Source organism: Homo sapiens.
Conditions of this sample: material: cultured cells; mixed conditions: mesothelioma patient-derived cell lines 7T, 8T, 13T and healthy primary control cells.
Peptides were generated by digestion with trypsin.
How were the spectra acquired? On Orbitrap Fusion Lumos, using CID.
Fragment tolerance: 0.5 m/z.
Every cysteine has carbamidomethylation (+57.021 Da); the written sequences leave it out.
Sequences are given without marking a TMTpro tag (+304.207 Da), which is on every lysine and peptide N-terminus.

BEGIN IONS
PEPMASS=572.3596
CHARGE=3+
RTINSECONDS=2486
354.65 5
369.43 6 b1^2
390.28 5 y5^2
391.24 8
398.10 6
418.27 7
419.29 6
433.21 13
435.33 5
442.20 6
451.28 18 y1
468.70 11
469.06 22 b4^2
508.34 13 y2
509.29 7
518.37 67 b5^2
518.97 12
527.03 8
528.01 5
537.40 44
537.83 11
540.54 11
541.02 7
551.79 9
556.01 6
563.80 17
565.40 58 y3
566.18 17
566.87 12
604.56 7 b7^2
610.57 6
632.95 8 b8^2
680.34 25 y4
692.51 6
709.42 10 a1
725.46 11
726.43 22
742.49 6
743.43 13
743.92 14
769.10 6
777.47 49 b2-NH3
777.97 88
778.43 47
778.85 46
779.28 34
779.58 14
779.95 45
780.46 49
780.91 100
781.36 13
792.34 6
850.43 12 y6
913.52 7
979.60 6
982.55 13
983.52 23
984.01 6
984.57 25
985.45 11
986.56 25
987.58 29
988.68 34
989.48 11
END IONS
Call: KGAAVDGGK
Confidence in the match: 0.99
Modifications: only the fixed ones
Molecular formula: C57[13C]21H134N14[15N]6O21
Theoretical neutral mass: 1714.0559 Da
Error: +0.6 ppm
Matched intensity: 24%
Backbone bonds with an ion: 7 of 8
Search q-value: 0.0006
From protein: B-cell receptor-associated protein 31 (BCAP31, P51572)
Protein positions: 159-167
Taxon: Homo sapiens
Precursor neutral mass: 1714.057 Da